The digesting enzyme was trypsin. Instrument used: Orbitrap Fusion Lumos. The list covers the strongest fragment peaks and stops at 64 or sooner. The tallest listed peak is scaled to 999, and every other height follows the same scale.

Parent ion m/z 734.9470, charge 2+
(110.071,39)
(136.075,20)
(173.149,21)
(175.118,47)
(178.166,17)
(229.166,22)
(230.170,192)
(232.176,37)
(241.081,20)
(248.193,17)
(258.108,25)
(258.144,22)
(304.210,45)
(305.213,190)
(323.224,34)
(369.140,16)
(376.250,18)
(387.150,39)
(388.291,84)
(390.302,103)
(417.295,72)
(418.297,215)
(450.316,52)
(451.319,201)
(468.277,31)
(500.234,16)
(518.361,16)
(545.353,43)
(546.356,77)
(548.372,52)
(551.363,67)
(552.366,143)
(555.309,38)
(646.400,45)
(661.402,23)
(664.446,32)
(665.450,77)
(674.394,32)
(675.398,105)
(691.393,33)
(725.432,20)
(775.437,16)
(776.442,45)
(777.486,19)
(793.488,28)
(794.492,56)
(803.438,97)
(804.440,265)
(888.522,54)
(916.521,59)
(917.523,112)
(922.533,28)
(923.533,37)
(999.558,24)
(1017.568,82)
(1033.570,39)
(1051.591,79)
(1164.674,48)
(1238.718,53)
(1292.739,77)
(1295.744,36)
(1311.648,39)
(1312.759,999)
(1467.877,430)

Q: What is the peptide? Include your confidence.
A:
- (+304.21)-LQEEITK(+304.21) (95%)

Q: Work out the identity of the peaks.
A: whole tag at 305.213 | QEE-H2O internal at 369.140 | QEE internal at 387.150 | a1 at 390.302 | b1 at 418.297 | y1 at 451.319 | QEEI internal at 500.234 | a2 at 518.361 | b2 at 546.356 | y2 at 552.366 | y3 at 665.450 | b3 at 675.398 | a4 at 776.442 | y4 at 794.492 | b4 at 804.440 | b5 at 917.523 | y5 at 923.533 | y6 at 1051.591

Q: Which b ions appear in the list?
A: b1, b2, b3, b4 and b5.

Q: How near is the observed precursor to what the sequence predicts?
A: The deviation from the calculated m/z of 734.9470 is 0.0 ppm.

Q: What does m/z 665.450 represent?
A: You are looking at y3 at m/z 665.450, which corresponds to the last 3 residues (ITK), charge 1+.

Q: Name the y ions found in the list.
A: y1, y2, y3, y4, y5 and y6.